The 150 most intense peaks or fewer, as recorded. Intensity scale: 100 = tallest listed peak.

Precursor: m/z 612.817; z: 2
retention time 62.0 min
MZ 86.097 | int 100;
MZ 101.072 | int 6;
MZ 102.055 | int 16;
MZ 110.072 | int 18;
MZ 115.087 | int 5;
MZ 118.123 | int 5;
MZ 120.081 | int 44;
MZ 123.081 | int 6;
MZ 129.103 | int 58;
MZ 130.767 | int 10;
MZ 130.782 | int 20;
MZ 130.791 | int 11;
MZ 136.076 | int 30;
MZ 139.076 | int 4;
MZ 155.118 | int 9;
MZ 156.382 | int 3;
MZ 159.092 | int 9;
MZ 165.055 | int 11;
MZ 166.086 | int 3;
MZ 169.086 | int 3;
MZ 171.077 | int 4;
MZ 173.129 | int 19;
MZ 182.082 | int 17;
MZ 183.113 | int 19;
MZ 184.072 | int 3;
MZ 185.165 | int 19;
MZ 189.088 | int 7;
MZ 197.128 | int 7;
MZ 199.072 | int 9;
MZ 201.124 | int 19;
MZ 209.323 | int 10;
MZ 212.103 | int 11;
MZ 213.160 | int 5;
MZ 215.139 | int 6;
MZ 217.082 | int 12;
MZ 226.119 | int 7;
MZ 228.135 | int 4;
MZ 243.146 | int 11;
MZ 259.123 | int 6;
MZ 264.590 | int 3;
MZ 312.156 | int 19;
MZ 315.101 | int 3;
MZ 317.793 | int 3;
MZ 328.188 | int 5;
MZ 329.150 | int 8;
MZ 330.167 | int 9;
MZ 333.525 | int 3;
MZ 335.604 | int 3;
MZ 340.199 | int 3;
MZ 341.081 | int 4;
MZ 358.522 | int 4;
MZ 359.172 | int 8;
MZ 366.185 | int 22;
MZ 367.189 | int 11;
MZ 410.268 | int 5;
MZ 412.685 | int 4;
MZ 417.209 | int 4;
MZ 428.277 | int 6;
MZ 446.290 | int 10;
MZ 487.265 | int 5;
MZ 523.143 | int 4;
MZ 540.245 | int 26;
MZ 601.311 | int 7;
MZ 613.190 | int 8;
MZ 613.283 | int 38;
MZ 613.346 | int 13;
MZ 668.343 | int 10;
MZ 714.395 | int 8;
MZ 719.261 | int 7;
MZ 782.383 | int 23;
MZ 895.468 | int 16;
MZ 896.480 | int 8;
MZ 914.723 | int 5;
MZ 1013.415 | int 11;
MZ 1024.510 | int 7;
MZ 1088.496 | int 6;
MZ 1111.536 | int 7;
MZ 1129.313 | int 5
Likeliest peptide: LSEINKPNFY
Estimated confidence: confident, 99%
Modifications: none
Chemical formula: C57H85N13O17
Theoretical neutral mass: 1223.6186 Da
Cleavages seen: 8 of 9
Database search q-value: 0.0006
Source protein: Deoxynucleotidyltransferase terminal-interacting protein 2 (DNTTIP2, Q5QJE6)
Species: Homo sapiens
Stretches of unproven order: P7-N8
Identified fragments: 86.10 (imm(L/I)), 120.08 (imm(F)), 136.08 (imm(Y)), 540.25 (y4), 782.38 (y6), 173.13 (a2), 201.12 (b2), 312.16 (b3-H2O), 183.11 (b2-H2O), 182.08 (y1), 102.06 (imm(E)), 895.47 (y7), 217.08 (int. SE), 243.15 (int. NK), 212.10 (int. PN), 668.34 (y5), 330.17 (b3), 199.07 (int. SE-H2O), 359.17 (int. PNF), 329.15 (y2), 1111.54 (y9), 1024.51 (y8), 189.09 (int. SE-CO), 487.27 (int. KPNF), 228.14 (int. IN), 340.20 (int. NKP)

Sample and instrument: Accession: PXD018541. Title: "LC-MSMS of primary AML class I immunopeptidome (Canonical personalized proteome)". The sample comes from Homo sapiens. Sample conditions: material: leukemic blasts; clinical group: acute myeloid leukemia; extract: MHC class I peptides. The peptides were not produced by a protease digestion step. Run on Q Exactive HF.